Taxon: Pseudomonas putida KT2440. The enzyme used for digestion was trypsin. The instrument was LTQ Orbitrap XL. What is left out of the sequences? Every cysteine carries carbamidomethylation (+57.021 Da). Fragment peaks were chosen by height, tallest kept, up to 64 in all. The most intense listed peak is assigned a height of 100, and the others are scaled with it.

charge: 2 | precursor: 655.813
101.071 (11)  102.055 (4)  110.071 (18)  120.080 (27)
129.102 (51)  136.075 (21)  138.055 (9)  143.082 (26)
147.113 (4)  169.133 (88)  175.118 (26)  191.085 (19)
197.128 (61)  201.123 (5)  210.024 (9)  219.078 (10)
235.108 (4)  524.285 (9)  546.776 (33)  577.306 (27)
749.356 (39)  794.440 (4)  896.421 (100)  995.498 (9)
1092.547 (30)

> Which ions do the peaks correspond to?
175.12 = y1+ +R, 577.31 = y5+, 749.36 = y7+ +GD, 896.42 = y8+ +F, 995.50 = y9+ +V, 1092.55 = y10+ +P, 546.78 = y10++, 219.08 = b2+ +SM, 191.09 = a2+, 169.13 = int PV-CO, 197.13 = int PV, 235.11 = int SF, 120.08 = immonium F

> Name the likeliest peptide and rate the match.
SMPVFGDSFPAR
Probability: 99%

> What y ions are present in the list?
y1, y5, y7, y8, y9 and y10.